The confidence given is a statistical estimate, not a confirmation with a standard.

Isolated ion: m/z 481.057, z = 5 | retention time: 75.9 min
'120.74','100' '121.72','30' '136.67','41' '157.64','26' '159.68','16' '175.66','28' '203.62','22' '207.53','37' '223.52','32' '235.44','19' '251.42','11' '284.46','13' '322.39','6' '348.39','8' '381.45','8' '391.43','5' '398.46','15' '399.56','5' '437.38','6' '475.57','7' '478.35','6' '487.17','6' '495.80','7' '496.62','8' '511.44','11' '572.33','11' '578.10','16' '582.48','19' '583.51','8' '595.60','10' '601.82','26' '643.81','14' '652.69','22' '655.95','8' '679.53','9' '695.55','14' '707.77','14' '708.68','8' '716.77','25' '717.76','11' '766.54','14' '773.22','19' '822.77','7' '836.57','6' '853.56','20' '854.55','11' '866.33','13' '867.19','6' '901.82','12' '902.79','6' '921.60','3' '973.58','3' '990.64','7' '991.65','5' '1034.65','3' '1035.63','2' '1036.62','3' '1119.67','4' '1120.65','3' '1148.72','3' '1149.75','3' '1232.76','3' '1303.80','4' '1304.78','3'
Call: FSDSYASVIKALEHSALAINHK [firm]
PTMs: none; Calculated monoisotopic mass: 2400.2438 Da; Matched intensity: 50%; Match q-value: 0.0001; Source protein: CTP synthase 1 (CTPS1, P17812); Observed mass: 2400.249 Da; Stretches of unproven order: F1-S2, Y5-A6, H21-K22
Peak labels: y2 = 284.46, y3 = 398.46, y4 = 511.44, y5 = 582.48, y6 = 695.55, y6²⁺ = 348.39, y7 = 766.54, y8 = 853.56, y9 = 990.64, y10 = 1119.67, y11 = 1232.76, y12 = 1303.80, y12²⁺ = 652.69, y13²⁺ = 716.77, y14²⁺ = 773.22, y15²⁺ = 822.77, y16²⁺ = 866.33, y16³⁺ = 578.10, y18³⁺ = 655.95, b2 = 235.44, b3²⁺ = 175.66, b4 = 437.38, y3-NH3 = 381.45, y8-NH3 = 836.57, y9-NH3 = 973.58, y13-H2O²⁺ = 707.77, a2 = 207.53, a3 = 322.39, a5 or y16-NH3³⁺ = 572.33, y17²⁺ or b17-H2O²⁺ = 901.82, y3+i = 399.56, y5+i = 583.51, y8+i = 854.55, y9+i = 991.65, y10+i = 1120.65, y12+i = 1304.78

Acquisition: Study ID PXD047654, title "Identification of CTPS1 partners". organism=Homo sapiens. Experimental condition: strain: HEK293T; material: cells; extract: GFP-Trap immunoprecipitate, on-bead tryptic digest. The sample was digested using trypsin. Spectra were acquired by HCD fragmentation; the instrument was Orbitrap Fusion. Fragment m/z values are accurate only to about 0.5.